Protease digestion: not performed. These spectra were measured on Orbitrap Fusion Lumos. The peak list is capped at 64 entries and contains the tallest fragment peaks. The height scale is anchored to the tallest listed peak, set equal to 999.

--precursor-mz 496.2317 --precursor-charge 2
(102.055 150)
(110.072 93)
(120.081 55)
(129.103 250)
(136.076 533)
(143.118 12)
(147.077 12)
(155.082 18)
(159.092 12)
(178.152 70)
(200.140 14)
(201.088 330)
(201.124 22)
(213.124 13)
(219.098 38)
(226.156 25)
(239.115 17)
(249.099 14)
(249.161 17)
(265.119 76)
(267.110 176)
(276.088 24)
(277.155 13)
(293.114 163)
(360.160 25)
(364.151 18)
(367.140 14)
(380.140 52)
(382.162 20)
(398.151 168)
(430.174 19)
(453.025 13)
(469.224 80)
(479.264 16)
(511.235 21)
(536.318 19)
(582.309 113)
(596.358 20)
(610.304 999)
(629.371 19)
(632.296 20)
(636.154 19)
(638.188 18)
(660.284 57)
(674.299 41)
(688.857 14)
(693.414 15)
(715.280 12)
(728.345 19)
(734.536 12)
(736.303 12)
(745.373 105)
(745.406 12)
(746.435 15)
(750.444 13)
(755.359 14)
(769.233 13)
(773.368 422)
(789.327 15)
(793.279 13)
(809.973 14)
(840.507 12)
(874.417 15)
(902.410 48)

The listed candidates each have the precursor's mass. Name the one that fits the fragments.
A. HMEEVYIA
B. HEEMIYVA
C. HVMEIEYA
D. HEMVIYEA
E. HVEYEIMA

The answer is D, HEMVIYEA. Matched ions (b and y): 3 for A, 2 for B, 3 for C, 7 for D and 2 for E.

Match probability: 95%
Fragment assignments: 610.304 -> b5; 136.076 -> immonium Y; 773.368 -> b6; 201.088 -> y2-H2O; 267.110 -> b2; 398.151 -> b3; 293.114 -> internal YE; 102.055 -> immonium E; 582.309 -> a5; 745.373 -> a6; 110.072 -> immonium H; 265.119 -> internal YE-CO; 380.140 -> b3-H2O; 902.410 -> b7; 219.098 -> y2; 360.160 -> internal EMV; 382.162 -> y3; 364.151 -> y3-H2O; 239.115 -> a2; 249.161 -> internal IY-CO; 874.417 -> a7; 755.359 -> b6-H2O; 249.099 -> b2-H2O; 277.155 -> internal IY